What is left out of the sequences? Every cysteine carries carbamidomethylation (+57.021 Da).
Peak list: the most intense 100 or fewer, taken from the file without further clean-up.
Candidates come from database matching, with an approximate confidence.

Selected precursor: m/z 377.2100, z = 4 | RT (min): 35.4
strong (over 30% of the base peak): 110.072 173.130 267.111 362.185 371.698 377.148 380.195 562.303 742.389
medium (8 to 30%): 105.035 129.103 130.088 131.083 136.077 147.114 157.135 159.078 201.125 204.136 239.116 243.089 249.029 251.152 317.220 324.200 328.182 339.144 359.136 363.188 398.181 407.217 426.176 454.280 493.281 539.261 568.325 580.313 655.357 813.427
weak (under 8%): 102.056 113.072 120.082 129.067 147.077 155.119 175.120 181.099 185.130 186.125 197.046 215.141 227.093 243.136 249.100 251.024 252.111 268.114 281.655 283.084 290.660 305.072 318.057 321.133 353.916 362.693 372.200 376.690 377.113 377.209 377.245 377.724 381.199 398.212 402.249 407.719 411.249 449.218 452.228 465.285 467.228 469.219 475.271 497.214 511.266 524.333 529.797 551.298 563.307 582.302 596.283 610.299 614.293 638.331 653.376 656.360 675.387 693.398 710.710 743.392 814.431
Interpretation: HELLSLASSNHLGK (prob. 0.99)
Chemical formula: C65H108N20O21 | Precursor mass error: +7.4 ppm | Matched intensity: 68% | From protein: Eukaryotic translation initiation factor 3 subunit H (EIF3H, O15372) | Measured neutral mass: 1504.811 Da | Order not fixed by the main ion series: H1-E2
Labelled peaks: 267.111: b2+; 362.185: b3-H2O+; 380.195: b3+; 110.072: Imm-H; 371.698: y7++; 173.130: internal LS-CO; 562.303: b5-H2O+; 742.389: y7+; 655.357: y6+; 580.313: b5+; 493.281: b4+; 813.427: y8+; 204.136: y2+; 407.217: y8++; 157.135: internal LA-CO; 129.103: y1-H2O+; 131.083: internal AS-CO; 328.182: y6++; 239.116: a2+; 568.325: y5+; 130.088: y1-NH3+; 426.176: internal SSNH; 363.188: b3-H2O+ isotope; 147.114: y1+; 317.220: y3+; 159.078: internal AS; 201.125: internal LS; 339.144: internal SNH; 251.152: internal HL; 454.280: y4+; 249.100: b2-H2O+; 563.307: b5-H2O+ isotope; 465.285: a4+; 381.199: b3+ isotope; 452.228: internal SNHL; 743.392: y7+ isotope; 372.200: y7++ isotope; 185.130: internal LA; 362.693: y7-H2O++; 407.719: y8++ isotope; 656.360: y6+ isotope; 675.387: b6-H2O+; 693.398: b6+; 814.431: y8+ isotope; 551.298: y5-NH3+; 268.114: b2+ isotope; 638.331: y6-NH3+; 102.056: Imm-E; 186.125: y2-H2O+; 321.133: internal SNH-H2O; 252.111: internal NH; 398.212: y8-H2O++; 281.655: b5-H2O++; 377.209: prec++++; 243.136: internal EL; 290.660: b5++; 215.141: internal EL-CO; 475.271: b4-H2O+

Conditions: In terms of species, the sample is from Homo sapiens. Sample conditions: strain: HEK293; material: cells; fraction: 02. Peptides were generated by digestion with trypsin. Ions fragmented via HCD.